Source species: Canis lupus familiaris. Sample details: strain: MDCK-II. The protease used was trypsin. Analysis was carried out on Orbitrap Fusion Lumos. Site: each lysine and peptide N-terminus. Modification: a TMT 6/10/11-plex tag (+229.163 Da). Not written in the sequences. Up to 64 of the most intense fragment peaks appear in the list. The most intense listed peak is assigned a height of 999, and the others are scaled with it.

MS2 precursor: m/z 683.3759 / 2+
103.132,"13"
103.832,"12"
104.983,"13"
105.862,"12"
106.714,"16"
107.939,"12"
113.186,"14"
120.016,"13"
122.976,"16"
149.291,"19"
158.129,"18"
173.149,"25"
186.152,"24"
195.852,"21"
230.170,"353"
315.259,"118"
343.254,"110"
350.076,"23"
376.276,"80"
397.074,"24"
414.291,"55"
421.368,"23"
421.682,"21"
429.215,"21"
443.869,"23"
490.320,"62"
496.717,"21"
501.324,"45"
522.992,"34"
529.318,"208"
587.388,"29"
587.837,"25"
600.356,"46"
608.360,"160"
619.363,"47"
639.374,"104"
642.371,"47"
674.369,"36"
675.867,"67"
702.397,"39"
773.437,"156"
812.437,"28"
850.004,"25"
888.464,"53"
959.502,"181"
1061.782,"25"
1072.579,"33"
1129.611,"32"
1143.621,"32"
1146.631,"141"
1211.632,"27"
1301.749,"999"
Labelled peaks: whole tag at 230.17 | a1 at 315.26 | b1 at 343.25 | y1 at 376.28 | b2 at 414.29 | y2 at 490.32 | a3 at 501.32 | b3 at 529.32 | b4 at 600.36 | y3 at 619.36 | parent-H2O²⁺ at 674.37 | y4-CH4SO at 702.40 | y5-CH4SO at 773.44 | b6-CH4SO at 812.44 | y6-CH4SO at 888.46 | y7-CH4SO at 959.50
Peptide matches:
* IADAM[+15.9949]ENK (confidence 0.99)
Calculated monoisotopic mass: 1364.7375 Da | Precursor mass error: -0.2 ppm | Intensity explained: 43% | Cleavages seen: 7 of 7 | Protein: Guanine nucleotide-binding protein-like 3-like protein (GNL3L, A0A8C0TEQ2) | Location: 537-544 | Protein's organism: Canis lupus | Neutral mass: 1364.737 Da